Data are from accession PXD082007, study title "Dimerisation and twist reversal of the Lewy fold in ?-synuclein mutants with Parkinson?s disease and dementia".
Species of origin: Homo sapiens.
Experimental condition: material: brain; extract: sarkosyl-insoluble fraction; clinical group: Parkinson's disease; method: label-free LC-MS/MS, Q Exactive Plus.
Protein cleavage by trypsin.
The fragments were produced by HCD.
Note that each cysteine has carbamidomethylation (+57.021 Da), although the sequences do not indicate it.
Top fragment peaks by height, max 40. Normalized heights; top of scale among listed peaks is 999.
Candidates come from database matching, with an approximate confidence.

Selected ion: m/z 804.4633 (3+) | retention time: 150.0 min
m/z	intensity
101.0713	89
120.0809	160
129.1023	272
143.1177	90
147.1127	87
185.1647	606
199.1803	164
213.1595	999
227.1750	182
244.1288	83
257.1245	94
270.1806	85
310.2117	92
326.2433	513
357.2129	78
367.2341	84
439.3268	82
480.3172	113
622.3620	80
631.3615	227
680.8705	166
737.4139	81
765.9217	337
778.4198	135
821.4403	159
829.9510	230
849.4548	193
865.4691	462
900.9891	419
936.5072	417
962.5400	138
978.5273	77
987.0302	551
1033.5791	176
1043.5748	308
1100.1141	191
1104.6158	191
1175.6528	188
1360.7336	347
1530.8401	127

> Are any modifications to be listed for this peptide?
No, nothing to report.

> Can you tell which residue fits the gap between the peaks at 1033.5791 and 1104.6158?
For a gap of 71.0367, the match is alanine (A), with residue mass 71.0371.

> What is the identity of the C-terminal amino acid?
K (lysine).

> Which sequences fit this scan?
VIILTAAAQGIGQAAALAFAREGAK - secure

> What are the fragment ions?
b2: 213.16
a2: 185.16
y21++: 987.03
b3: 326.24
y18++: 865.47
y19++: 900.99
y20++: 936.51
y14: 1360.73
y16++: 765.92
y22++: 1043.57
y1-H2O: 129.10
y17++: 829.95
y8: 849.45
y23++: 1100.11
y11: 1104.62
y12: 1175.65
int(II): 227.18
y10: 1033.58
y14++: 680.87
int(II-CO): 199.18
imm(F): 120.08
y17-NH3++: 821.44
y9: 962.54
y7: 778.42
y16: 1530.84
int(AQG): 257.12
imm(Q): 101.07
y1: 147.11
int(TAA): 244.13
b4: 439.33
y15++: 737.41
int(LTAA): 357.21